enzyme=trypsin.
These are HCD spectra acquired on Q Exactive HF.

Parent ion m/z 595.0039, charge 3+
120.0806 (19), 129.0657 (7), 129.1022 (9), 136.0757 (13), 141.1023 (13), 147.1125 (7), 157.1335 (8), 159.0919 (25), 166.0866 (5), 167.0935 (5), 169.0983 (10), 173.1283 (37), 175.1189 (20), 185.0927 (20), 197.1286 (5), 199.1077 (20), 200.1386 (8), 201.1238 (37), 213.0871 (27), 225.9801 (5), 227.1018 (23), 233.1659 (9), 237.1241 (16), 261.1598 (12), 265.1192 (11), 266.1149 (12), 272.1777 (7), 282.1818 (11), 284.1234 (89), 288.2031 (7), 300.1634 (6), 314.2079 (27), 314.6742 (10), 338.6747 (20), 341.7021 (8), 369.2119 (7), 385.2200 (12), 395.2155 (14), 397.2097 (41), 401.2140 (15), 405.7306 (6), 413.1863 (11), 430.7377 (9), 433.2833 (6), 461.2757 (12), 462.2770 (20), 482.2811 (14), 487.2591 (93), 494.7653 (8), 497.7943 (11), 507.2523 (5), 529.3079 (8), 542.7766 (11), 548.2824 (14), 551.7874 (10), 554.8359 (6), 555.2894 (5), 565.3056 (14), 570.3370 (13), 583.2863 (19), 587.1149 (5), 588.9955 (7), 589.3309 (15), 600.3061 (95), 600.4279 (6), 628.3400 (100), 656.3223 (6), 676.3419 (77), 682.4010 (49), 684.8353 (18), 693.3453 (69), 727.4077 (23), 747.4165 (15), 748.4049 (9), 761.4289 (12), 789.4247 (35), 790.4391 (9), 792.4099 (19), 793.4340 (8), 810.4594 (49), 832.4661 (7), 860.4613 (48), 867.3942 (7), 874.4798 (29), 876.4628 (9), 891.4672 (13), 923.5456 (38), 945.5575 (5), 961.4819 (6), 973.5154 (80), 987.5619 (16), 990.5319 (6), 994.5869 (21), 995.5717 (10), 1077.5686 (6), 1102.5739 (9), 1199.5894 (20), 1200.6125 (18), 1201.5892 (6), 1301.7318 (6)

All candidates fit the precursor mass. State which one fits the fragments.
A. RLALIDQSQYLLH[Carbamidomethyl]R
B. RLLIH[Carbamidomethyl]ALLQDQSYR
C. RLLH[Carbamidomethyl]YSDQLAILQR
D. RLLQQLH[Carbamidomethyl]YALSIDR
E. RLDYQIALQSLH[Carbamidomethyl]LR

E fits best. Matches among the b and y ions: 5 for A, 1 for B, 1 for C, 1 for D and 21 for E.

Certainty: probable
Ions assigned:
imm(Y): 136.0757
y1: 175.1189
y2: 288.2031
b5^2: 338.6747
y5^2: 341.7021
b3: 385.2200
b6^2: 395.2155
y6^2: 405.7306
b7^2: 430.7377
y7^2: 462.2770
y3: 482.2811
y8^2: 497.7943
b4: 548.2824
precursor-H2O^3: 588.9955
precursor-NH3^3: 589.3309
b5: 676.3419
y5: 682.4010
b12^2: 748.4049
a6: 761.4289
b6: 789.4247
y6-NH3: 793.4340
y6: 810.4594
a7: 832.4661
b7: 860.4613
y7: 923.5456
y8: 994.5869
b11: 1301.7318